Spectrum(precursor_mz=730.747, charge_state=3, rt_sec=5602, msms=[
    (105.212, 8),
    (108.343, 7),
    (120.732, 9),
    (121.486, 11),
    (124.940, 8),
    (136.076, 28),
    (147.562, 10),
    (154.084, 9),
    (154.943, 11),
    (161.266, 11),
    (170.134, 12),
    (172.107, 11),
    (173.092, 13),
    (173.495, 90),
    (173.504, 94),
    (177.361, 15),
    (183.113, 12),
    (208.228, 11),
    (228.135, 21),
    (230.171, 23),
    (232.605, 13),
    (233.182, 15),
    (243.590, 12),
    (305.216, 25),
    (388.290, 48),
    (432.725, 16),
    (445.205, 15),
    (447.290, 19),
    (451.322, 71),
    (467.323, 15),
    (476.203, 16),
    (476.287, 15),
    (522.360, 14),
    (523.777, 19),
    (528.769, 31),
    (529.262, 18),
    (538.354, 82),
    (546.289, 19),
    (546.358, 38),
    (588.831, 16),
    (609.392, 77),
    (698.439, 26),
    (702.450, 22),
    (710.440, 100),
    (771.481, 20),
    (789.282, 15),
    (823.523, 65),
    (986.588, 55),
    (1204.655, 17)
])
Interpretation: INSDDK[TMTpro]NLYLTASK[TMTpro], firm
PTMs: a TMTpro tag on K6 and a TMTpro tag on K14 | Formula: C84[13C]14H162N20[15N]4O31 | Calculated monoisotopic mass: 2189.2189 Da | Backbone bonds with an ion: 8 of 13 | Precursor neutral mass: 2189.219 Da | Stretches of unproven order: I1-N2, S3-N7
Ion assignments: 710.440 y4; 538.354 y2; 609.392 y3; 451.322 y1; 823.523 y5; 986.588 y6; 136.076 imm Y; 305.216 whole tag; 228.135 b2; 546.289 b7(2+); 1204.655 b8; 173.092 internal TA

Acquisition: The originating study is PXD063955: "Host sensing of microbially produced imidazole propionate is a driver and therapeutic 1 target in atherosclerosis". Sample source (organism): Mus musculus. Proteolysis was carried out with trypsin. Fragmentation was carried out by HCD, with Orbitrap Fusion as the instrument.